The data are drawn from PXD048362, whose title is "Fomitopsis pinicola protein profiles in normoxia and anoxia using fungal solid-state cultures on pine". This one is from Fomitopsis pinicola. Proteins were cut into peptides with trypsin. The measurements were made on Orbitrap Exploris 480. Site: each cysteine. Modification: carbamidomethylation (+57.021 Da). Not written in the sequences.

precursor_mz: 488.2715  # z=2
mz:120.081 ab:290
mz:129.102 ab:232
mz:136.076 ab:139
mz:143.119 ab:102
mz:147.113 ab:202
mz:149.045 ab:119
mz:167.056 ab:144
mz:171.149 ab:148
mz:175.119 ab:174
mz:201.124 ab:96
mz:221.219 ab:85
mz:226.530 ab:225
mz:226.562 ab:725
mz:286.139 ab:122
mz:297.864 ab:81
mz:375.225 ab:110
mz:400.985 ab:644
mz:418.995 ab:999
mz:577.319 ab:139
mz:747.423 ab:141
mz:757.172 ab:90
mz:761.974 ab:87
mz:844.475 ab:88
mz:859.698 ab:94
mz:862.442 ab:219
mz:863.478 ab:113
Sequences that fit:
* LDGLTTDLK, 0.99
Modified residues: none
Calculated mass: 974.5284 Da
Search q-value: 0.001
Measured neutral mass: 974.528 Da
Order not fixed by the main ion series: D7-L8
Labelled peaks:
y1-H2O: 129.102
y8: 862.442
y1: 147.113
y7: 747.423
y5: 577.319
b3: 286.139
y3: 375.225
a2: 201.124